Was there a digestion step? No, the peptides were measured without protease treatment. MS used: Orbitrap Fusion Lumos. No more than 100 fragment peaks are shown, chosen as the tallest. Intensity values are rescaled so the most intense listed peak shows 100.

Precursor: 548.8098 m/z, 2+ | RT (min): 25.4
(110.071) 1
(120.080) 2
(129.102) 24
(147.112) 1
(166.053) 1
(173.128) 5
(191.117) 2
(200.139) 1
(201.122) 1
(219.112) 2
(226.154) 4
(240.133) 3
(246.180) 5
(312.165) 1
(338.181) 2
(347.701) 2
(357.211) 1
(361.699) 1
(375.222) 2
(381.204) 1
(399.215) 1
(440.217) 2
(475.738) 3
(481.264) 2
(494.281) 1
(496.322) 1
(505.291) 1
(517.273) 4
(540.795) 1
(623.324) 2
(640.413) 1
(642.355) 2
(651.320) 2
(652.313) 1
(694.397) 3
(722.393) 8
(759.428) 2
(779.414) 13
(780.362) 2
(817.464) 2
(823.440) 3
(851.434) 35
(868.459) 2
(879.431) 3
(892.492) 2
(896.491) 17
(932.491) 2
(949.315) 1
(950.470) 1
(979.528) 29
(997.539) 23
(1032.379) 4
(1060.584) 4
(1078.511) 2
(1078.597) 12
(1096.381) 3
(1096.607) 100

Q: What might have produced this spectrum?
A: SLHREVEKV (0.99)

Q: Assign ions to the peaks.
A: parent = 1096.607, b_7 = 851.434, b_8 = 979.528, y_7 = 896.491, b_6 = 722.393, y_2 = 246.180, a_2 = 173.128, a_7 = 823.440, a_6 = 694.397, b_8-H2O²⁺ = 481.264, y_6 = 759.428, b_5 = 623.324, b_3 = 338.181, y_3 = 375.222, imm H = 110.071, b_2 = 201.122, b_6²⁺ = 361.699, b_4 = 494.281, b_5²⁺ = 312.165, y_3-H2O = 357.211, y_8²⁺ = 505.291